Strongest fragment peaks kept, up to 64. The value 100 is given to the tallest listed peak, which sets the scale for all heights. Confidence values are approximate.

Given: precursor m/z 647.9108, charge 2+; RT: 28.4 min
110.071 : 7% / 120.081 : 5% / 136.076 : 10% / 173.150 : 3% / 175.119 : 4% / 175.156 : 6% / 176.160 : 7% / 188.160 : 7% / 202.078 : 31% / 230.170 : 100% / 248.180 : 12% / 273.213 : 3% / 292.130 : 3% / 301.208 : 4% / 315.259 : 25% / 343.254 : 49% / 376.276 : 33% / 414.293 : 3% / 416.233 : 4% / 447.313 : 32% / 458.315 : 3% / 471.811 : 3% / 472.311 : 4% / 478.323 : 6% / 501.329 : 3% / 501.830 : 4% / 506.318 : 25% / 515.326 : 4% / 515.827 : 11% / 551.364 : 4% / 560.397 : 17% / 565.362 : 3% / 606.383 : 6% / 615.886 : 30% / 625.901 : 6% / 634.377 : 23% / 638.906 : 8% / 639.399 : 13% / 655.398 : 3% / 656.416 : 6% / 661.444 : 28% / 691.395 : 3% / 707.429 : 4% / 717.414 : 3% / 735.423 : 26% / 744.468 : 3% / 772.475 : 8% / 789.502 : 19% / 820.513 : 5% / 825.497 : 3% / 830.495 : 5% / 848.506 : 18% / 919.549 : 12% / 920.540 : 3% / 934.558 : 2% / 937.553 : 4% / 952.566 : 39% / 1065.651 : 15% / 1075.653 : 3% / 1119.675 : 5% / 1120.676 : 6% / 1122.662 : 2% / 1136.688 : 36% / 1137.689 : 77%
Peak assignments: 376.276 = y(1) | 447.313 = y(2) | 560.397 = y(3) | 661.444 = y(4) | 634.377 = b(3) | 735.423 = b(4) | 848.506 = b(5) | 919.549 = b(6) | 717.414 = b(4)-H2O | 830.495 = b(5)-H2O | 606.383 = a(3) | 707.429 = a(4) | 820.513 = a(5) | 638.906 = parent-H2O 2+ | 639.399 = parent-NH3 2+ | 120.081 = immonium F | 230.170 = cleaved tag
Best candidate: EFK[TMT6plex]TLAK[TMT6plex]
How sure: very likely
Chemical formula: C55[13C]8H105N11[15N]2O15
Calculated monoisotopic mass: 1293.8062 Da
Bonds covered: 4 of 6
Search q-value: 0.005
Source protein: Glutamine synthetase type III (EU348_18090, A0A411DRI2)
Position in protein: 643-649

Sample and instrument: The biological source of the sample is Chryseobacterium sp. P567. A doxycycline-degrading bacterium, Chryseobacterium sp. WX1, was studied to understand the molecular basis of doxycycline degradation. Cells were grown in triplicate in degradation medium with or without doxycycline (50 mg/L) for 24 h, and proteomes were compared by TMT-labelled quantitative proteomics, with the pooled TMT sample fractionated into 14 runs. The proteins were cleaved with trypsin. Mass spectrometer Orbitrap Exploris 480, fragmentation HCD.